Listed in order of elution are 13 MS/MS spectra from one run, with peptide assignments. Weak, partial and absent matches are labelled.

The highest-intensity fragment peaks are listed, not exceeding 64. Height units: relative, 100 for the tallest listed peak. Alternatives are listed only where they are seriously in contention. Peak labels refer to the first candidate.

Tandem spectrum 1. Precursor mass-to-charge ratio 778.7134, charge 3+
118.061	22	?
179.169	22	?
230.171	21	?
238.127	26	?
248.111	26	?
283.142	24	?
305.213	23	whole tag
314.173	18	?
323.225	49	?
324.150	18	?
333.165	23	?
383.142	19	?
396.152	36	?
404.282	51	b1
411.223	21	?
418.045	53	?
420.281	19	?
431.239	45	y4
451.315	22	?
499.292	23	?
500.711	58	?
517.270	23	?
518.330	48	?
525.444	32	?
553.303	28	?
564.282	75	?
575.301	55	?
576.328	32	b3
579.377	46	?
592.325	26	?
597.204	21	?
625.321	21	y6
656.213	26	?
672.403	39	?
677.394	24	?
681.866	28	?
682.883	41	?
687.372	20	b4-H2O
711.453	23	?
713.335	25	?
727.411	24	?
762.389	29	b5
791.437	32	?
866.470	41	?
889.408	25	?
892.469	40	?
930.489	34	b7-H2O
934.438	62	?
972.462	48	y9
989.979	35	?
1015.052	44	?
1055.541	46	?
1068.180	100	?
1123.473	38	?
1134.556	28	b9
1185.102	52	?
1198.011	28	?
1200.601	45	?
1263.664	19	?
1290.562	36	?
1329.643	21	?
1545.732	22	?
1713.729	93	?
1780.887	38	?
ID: (+304.21)-VGDEGVSGEEVFAEHGGQAR
Certainty: fairly confident
Bonds covered: 7 of 19; Protein match: Sarcoplasmic reticulum histidine-rich calcium-binding protein (HRC, P23327); Residues: 113-132; Observed mass: 2333.118 Da; Order taken from the database: G2-D3, E4-G5, V6-E9, E10-V11, F12-E14, H15-G16, G17-R20

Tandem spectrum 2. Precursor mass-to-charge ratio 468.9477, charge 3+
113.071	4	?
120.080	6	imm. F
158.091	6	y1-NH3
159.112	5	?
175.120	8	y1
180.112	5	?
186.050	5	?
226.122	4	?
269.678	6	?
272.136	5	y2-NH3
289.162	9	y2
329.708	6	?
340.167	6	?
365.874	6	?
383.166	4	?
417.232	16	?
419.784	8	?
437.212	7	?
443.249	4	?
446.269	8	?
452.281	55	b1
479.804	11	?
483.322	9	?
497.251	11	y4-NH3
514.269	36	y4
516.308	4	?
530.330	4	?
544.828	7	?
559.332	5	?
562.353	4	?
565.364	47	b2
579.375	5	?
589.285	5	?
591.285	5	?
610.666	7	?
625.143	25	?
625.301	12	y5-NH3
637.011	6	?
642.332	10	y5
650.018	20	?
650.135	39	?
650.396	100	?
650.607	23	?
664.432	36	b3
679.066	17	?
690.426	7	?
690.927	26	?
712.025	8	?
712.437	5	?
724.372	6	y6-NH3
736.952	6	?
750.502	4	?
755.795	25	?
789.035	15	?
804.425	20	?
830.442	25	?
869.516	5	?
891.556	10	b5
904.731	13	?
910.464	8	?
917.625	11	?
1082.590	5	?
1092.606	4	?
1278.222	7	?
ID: (+304.21)-FLVVQPQNR
Certainty: confident
Bonds covered: 7 of 8; Protein match: Phosphorylase b kinase gamma catalytic chain, skeletal muscle/heart isoform (PHKG1, Q16816); Residues: 268-276; Observed mass: 1403.821 Da; Order taken from the database: P6-Q7

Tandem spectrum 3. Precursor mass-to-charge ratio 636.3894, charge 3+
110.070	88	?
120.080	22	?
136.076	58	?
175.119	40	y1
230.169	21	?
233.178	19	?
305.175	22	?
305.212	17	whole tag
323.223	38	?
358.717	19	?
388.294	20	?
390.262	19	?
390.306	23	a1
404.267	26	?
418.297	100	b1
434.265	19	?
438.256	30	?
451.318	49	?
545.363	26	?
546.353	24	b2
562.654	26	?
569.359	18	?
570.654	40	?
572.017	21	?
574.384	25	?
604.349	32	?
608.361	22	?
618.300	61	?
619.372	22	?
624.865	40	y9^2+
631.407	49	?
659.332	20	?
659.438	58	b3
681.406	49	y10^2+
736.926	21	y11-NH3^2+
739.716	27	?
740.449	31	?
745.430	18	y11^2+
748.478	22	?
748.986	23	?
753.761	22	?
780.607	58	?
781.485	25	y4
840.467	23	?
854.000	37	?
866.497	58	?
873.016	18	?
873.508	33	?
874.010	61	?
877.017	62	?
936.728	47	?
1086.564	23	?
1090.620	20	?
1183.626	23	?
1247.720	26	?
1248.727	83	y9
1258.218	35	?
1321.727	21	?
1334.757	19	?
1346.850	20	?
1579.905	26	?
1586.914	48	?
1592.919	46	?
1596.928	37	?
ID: (+304.21)-LQLPAGLESSK(+304.21)R
Certainty: fairly confident
Bonds covered: 5 of 11; Protein match: Protein FAM171A1 (FAM171A1, Q5VUB5); Residues: 342-353; Observed mass: 1906.146 Da; Order taken from the database: P4-E8, S9-K11

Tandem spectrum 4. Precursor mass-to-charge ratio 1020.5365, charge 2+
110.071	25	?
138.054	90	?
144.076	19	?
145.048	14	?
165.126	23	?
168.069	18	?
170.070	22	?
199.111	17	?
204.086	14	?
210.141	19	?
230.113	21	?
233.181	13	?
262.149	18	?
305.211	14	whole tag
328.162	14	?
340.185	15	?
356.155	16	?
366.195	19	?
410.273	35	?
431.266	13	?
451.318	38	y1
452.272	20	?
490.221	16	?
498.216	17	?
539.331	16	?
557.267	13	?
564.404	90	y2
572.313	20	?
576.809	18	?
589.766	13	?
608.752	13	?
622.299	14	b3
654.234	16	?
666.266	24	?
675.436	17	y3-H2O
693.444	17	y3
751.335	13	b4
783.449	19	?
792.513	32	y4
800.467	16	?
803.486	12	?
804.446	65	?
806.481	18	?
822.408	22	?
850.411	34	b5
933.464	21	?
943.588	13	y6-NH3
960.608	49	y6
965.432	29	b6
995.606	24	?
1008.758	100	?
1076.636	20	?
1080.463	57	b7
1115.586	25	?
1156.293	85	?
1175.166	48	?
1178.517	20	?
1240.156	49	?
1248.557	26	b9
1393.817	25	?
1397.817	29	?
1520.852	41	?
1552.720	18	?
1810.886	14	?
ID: (+304.21)-SDDEVDDPAVELK(+304.21)
Certainty: confident
Bonds covered: 9 of 12; Protein match: Collagen alpha-3(VI) chain (COL6A3, P12111); Residues: 1348-1360; Observed mass: 2039.058 Da; Order taken from the database: S1-D3, P8-A9

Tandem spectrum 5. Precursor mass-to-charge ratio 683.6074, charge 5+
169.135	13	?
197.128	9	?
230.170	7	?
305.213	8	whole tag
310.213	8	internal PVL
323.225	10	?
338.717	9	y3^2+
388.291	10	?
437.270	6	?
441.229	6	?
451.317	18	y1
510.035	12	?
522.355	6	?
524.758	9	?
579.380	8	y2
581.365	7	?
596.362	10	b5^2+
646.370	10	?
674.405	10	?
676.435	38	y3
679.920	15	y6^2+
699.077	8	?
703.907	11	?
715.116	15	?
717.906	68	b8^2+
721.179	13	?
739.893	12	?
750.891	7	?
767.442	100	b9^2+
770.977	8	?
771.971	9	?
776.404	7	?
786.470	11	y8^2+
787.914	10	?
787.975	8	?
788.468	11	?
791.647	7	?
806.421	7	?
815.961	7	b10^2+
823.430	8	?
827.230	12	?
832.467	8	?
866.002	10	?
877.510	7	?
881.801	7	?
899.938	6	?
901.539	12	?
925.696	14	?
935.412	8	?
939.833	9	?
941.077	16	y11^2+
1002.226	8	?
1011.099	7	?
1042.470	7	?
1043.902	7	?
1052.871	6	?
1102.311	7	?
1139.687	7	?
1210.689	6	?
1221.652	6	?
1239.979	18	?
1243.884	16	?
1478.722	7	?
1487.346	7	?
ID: (+304.21)-LK(+304.21)PDEGGEVPVLNVSYK(+304.21)PQK(+304.21)
Certainty: fairly confident
Bonds covered: 9 of 19; Protein match: ATP-binding cassette sub-family E member 1 (ABCE1, P61221); Residues: 396-415; Observed mass: 3413.001 Da; Order taken from the database: L1-E5, G6-E8, V11-L12, N13-V14, S15-K17

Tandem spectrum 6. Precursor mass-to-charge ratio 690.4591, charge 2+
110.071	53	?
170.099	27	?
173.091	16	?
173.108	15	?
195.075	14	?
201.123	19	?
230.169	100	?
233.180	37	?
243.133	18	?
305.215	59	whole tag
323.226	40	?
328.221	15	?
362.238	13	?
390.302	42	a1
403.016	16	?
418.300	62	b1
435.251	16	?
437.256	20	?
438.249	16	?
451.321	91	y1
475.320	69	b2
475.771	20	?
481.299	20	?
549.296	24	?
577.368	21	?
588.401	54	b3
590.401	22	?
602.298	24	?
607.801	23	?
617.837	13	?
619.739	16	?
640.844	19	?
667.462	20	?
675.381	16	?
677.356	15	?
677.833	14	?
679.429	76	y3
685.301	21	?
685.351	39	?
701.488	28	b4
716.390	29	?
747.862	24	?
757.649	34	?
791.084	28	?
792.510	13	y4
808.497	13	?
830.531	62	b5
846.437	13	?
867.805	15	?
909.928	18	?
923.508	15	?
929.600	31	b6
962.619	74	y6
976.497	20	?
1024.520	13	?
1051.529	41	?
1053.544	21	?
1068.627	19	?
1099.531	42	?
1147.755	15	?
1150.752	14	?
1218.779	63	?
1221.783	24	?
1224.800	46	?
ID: (+304.21)-LGLLEVK(+304.21)
Certainty: fairly confident
Bonds covered: 6 of 6; Protein match: Thromboxane-A synthase (TBXAS1, P24557); Residues: 484-490; Observed mass: 1378.904 Da; Order taken from the database: none

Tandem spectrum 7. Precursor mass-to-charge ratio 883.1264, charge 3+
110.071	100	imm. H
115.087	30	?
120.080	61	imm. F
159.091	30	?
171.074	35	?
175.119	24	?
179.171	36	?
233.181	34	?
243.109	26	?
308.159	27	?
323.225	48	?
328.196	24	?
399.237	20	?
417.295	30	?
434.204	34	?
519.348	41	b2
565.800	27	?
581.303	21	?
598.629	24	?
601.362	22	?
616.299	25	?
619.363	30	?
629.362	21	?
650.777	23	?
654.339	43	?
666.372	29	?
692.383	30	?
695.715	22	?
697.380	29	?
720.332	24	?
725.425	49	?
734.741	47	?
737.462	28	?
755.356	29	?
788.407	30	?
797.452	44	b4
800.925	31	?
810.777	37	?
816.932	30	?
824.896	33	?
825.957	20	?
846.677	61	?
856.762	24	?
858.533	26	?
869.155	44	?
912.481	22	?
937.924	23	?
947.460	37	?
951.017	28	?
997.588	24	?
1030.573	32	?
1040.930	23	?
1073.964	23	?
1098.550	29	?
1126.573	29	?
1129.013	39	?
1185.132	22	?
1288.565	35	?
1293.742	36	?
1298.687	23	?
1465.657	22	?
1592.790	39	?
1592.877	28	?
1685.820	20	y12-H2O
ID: (+304.21)-TLMFFEGC(+57.02)PQHLGC(+57.02)TIK(+304.21)
Certainty: tentative
Observed mass: 2646.357 Da

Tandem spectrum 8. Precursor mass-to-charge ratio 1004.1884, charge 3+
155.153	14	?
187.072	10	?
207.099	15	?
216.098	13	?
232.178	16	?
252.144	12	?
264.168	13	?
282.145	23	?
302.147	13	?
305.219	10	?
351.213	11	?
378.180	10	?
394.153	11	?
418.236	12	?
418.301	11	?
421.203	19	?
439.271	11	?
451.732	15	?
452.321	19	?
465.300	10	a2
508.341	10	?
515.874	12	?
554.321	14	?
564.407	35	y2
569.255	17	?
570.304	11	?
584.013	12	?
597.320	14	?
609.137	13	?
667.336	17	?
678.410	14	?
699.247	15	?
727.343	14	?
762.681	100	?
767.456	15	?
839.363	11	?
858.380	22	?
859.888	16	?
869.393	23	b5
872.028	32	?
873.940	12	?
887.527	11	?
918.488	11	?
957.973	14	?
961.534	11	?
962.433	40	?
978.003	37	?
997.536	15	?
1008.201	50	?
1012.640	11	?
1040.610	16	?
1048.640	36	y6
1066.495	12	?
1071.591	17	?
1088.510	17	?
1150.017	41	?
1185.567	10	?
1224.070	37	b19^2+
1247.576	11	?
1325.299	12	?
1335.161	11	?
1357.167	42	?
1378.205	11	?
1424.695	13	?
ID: (+304.21)-STM(+15.99)DNPTTTQYASLMHSFILK(+304.21)
Certainty: tentative
Observed mass: 3009.543 Da

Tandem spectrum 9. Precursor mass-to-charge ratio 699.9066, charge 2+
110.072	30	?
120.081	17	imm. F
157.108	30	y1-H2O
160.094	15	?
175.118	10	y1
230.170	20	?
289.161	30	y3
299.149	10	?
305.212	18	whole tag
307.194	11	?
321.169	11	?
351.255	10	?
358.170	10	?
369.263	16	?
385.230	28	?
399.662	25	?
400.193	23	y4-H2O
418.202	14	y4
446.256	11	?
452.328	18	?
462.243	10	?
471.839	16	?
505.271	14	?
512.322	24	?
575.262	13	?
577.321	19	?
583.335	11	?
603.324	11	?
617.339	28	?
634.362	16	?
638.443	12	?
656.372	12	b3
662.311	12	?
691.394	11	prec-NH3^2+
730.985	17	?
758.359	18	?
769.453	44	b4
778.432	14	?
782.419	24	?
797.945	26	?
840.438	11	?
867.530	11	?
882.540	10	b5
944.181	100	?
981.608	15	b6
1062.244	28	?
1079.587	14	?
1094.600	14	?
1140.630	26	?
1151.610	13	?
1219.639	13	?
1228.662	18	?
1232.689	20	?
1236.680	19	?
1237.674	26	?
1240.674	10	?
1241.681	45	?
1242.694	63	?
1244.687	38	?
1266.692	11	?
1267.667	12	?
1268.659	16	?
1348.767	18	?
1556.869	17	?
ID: (+304.21)-GFFLLVEGGR
Certainty: fairly confident
Bonds covered: 6 of 9; Protein match: Alkaline phosphatase, tissue-nonspecific isozyme (ALPL, P05186); Residues: 326-335; Observed mass: 1397.799 Da; Order taken from the database: G1-F3

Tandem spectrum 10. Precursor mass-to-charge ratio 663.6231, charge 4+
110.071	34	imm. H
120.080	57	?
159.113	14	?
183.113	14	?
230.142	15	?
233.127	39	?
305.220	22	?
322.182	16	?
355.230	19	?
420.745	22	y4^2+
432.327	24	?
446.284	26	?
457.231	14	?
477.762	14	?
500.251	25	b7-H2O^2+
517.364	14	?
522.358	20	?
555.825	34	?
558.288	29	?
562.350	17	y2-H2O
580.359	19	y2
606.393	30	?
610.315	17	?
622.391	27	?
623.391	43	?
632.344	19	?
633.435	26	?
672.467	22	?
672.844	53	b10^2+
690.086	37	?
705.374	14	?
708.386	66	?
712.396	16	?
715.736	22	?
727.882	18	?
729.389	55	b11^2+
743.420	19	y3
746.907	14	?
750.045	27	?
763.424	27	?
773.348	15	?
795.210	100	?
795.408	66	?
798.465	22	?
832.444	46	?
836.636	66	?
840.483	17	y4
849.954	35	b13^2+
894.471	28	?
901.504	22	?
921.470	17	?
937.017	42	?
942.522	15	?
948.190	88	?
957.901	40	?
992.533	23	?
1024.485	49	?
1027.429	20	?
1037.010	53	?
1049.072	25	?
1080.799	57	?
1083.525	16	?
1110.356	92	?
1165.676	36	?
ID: (+304.21)-NM(+15.99)GAHSVVLDLLQIPYEK(+304.21)
Certainty: fairly confident
Bonds covered: 6 of 17; Protein match: Inositol 1,4,5-trisphosphate-gated calcium channel ITPR2 (ITPR2, Q14571); Residues: 1209-1226; Observed mass: 2650.463 Da; Order taken from the database: N1-D10, L12-Q13, E17-K18

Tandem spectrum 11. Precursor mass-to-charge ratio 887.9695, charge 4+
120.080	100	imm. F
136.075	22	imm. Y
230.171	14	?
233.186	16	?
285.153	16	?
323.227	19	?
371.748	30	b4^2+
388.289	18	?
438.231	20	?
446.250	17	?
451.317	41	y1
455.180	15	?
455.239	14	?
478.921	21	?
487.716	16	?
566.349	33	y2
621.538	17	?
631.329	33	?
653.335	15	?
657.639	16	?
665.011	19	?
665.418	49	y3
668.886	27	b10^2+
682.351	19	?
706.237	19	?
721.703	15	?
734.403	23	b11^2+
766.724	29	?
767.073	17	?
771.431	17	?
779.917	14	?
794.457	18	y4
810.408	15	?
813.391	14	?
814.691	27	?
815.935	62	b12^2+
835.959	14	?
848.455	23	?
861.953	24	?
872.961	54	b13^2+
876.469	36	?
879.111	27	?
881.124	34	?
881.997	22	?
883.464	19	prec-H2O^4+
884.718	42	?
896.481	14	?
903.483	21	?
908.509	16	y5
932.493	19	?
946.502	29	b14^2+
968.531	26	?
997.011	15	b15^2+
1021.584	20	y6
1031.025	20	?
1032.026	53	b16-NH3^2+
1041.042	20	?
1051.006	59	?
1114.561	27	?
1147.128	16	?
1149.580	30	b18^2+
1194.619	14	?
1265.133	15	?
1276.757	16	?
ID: (+304.21)-IAPRPPNSAQMYNFTSFAMVLNEVDK(+304.21)
Certainty: confident
Bonds covered: 14 of 25; Protein match: Oxysterol-binding protein-related protein 1 (OSBPL1A, Q9BXW6); Residues: 836-861; Observed mass: 3547.849 Da; Order taken from the database: I1-R4, P5-Q10, S16-A18, M19-V20

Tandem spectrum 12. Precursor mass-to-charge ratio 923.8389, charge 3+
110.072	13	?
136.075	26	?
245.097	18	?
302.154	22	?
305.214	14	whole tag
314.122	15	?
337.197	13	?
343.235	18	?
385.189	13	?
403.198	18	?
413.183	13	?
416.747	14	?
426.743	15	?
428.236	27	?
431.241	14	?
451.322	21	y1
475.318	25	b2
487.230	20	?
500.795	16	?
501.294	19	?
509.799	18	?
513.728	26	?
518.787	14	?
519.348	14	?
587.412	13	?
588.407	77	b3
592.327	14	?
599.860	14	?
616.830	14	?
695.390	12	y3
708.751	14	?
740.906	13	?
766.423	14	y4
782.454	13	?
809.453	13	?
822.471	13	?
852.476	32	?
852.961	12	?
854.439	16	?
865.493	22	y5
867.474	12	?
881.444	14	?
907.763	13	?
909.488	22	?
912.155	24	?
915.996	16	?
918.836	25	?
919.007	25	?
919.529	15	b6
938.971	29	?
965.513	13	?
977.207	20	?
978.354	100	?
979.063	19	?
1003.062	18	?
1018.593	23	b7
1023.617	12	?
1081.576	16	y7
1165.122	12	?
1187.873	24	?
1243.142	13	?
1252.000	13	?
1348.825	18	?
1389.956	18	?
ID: (+304.21)-LGIPM(+15.99)SVLMGANIASEVADEK(+304.21)
Certainty: fairly confident
Bonds covered: 9 of 20; Protein match: Glycerol-3-phosphate dehydrogenase [NAD(+)], cytoplasmic (GPD1, P21695); Residues: 140-160; Observed mass: 2768.495 Da; Order taken from the database: L1-G2, P4-S6, L8-A14, S15-E16, D19-E20

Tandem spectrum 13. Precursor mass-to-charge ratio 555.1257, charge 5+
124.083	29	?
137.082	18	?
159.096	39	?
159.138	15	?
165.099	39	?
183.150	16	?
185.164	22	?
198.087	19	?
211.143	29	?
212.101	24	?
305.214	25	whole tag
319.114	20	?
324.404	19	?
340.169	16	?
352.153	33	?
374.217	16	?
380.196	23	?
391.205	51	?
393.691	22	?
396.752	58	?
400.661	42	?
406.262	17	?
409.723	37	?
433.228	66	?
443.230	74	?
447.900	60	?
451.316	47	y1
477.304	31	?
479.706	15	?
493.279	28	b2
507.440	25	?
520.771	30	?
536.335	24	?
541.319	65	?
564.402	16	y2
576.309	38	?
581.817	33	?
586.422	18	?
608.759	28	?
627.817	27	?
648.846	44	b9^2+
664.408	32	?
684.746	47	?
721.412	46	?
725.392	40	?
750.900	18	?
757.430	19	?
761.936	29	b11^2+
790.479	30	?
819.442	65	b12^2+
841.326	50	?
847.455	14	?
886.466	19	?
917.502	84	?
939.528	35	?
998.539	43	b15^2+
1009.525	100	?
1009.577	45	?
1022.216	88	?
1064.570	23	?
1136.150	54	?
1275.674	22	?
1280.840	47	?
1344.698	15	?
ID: (+304.21)-GMLDPLEVHLLDFPNIVIK(+304.21)
Certainty: fairly confident
Bonds covered: 7 of 18; Protein match: Pre-mRNA-processing-splicing factor 8 (PRPF8, Q6P2Q9); Residues: 1867-1885; Observed mass: 2770.592 Da; Order taken from the database: G1-M2, L3-H9, F13-N15, I16-V17

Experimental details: Biological source: Homo sapiens. Sample conditions: run type: fraction series; material: spinal cord tissue; extract: high-pH reversed-phase peptide fraction; fraction: 25. Proteins were subjected to digestion with trypsin. For these measurements the instrument was Orbitrap Astral and fragmentation was done by HCD.